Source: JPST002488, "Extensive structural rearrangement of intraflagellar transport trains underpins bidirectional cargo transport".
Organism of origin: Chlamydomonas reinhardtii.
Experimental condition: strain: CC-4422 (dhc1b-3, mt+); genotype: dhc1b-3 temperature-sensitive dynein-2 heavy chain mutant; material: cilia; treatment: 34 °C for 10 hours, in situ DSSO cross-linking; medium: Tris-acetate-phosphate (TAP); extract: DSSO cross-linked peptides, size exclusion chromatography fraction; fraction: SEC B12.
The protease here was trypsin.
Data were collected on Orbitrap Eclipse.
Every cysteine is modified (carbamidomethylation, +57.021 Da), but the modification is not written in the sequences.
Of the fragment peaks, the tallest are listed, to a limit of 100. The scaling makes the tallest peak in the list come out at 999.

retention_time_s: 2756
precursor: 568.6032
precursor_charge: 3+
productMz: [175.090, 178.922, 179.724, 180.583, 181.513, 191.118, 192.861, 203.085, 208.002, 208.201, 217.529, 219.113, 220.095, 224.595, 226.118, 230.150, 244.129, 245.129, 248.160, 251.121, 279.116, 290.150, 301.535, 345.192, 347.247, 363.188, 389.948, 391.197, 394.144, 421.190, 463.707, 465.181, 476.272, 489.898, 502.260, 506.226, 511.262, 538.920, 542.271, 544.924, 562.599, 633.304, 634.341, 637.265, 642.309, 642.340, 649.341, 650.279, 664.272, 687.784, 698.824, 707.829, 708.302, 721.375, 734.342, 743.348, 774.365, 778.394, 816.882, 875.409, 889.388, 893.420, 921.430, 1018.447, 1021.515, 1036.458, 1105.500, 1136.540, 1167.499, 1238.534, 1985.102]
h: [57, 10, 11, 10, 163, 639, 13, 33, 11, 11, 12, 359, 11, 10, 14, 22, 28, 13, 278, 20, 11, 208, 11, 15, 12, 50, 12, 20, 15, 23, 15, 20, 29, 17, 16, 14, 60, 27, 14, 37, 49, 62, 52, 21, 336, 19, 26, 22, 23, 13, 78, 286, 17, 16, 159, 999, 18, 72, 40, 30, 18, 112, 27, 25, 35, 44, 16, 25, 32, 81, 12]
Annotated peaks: y14++ (743.348), a2 (191.118), b2 (219.113), y12++ (642.309), y13++ (707.829), y2 (248.160), b3 (290.150), y14-H2O++ (734.342), y9 (893.420), y13-H2O++ (698.824), y8 (778.394), y12-H2O++ (633.304), y10++ (511.262), int AM-CO (175.090), y6 (634.341), y3 (363.188), precursor-H2O+++ (562.599), y15++ (816.882), y15+++ (544.924), y10 (1021.515), int AM (203.085), y9-H2O (875.409), y4 (476.272), int DK (244.129), y11 (1136.540), b4 (421.190), y2-H2O (230.150), int AMFD (465.181), int FDK (391.197), int MF-CO (251.121), y7 (721.375), y10-H2O++ (502.260), b8++ (463.707), int MFD (394.144), int FDKD (506.226), int MF (279.116)
Proposed peptide: AFAMFDKDGSGTIDTK
Certainty: confident
Mods: none
Formula: C74H114N18O26S
Mass error: +0.3 ppm
Intensity explained: 84%
Bonds covered: 13 of 15
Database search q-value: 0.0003
Taxon: Chlamydomonas reinhardtii
Precursor neutral mass: 1702.788 Da
Order not fixed by the main ion series: G11-T12, T15-K16